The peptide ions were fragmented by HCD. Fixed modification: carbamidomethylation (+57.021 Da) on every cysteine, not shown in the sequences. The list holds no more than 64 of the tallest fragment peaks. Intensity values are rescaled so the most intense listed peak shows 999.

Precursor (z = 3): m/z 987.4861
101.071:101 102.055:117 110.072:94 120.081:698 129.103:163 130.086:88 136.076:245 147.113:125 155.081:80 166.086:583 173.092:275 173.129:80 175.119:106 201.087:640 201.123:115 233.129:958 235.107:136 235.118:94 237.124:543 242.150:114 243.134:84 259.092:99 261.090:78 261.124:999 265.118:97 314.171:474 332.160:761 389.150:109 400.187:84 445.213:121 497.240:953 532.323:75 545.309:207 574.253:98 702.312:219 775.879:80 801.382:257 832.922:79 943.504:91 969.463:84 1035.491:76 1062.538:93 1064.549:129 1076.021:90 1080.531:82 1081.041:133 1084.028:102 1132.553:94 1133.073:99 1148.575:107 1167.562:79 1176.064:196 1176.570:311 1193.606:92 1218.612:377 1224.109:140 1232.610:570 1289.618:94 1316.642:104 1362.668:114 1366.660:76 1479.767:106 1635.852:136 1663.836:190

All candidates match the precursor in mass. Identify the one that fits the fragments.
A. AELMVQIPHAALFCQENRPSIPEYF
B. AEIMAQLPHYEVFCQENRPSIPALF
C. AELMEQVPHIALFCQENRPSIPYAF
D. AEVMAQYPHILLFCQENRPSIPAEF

Answer C: AELMEQVPHIALFCQENRPSIPYAF.

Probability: 99%
Fragment matches: 101.071 -> imm. Q, 102.055 -> imm. E, 110.072 -> imm. H, 120.081 -> imm. F, 136.076 -> imm. Y, 166.086 -> y1, 173.092 -> a2, 173.129 -> internal SI-CO, 201.087 -> b2, 201.123 -> internal SI, 233.129 -> internal PY-CO, 235.107 -> internal YA, 235.118 -> internal PH, 237.124 -> y2, 243.134 -> internal EL, 261.090 -> internal ME, 261.124 -> internal PY, 314.171 -> b3, 332.160 -> internal PYA, 389.150 -> internal MEQ, 400.187 -> y3, 445.213 -> b4, 497.240 -> y4, 532.323 -> internal PHIAL, 574.253 -> b5, 702.312 -> b6, 801.382 -> b7, 1035.491 -> b9, 1064.549 -> y9, 1080.531 -> y18++, 1081.041 -> y18++ M+1, 1084.028 -> b18++, 1132.553 -> b19++, 1148.575 -> b10, 1167.562 -> b20-NH3++, 1176.064 -> b20++, 1176.570 -> y10-NH3, 1193.606 -> y10, 1232.610 -> b21++, 1362.668 -> b23++, 1479.767 -> b13